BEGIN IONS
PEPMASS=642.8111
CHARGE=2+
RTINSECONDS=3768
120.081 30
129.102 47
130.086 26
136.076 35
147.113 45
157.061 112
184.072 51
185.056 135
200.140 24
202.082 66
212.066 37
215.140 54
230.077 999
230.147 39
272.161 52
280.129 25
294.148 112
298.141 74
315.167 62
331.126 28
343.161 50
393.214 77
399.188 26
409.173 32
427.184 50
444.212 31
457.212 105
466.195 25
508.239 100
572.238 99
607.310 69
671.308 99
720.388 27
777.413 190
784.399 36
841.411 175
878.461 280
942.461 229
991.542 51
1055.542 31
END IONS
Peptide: (fo)-NSITGLVDYM(ox)K, moderate; or NS(fo)ITGLVDYM(ox)K, very low
From protein: Photosystem II extrinsic protein V (psbV, A0A7S6ZPA0); Observed mass: 1283.608 Da
Interpreted peaks, taking the likeliest candidate:
m/z 129.10: y1-H2O
m/z 130.09: y1-NH3
m/z 136.08: imm Y
m/z 147.11: y1
m/z 202.08: a2
m/z 212.07: b2-H2O
m/z 215.14: internal-IT
m/z 230.08: b2
m/z 272.16: internal-ITG
m/z 294.15: y2
m/z 315.17: a3
m/z 343.16: b3
m/z 393.21: y3-CH4SO
m/z 427.18: b4-NH3
m/z 444.21: b4
m/z 457.21: y3
m/z 508.24: y4-CH4SO
m/z 572.24: y4
m/z 607.31: y5-CH4SO
m/z 671.31: y5
m/z 720.39: y6-CH4SO
m/z 777.41: y7-CH4SO
m/z 784.40: y6
m/z 841.41: y7
m/z 878.46: y8-CH4SO
m/z 942.46: y8
m/z 991.54: y9-CH4SO
m/z 1055.54: y9

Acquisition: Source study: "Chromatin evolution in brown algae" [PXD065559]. Experimental condition: organism: Undaria pinnatifida; medium: Provasoli enriched seawater; extract: acid-extracted histones, in-gel trypsin digest; method: Orbitrap Astral, data-dependent acquisition. Proteolysis was carried out with trypsin. Fragmentation used: HCD.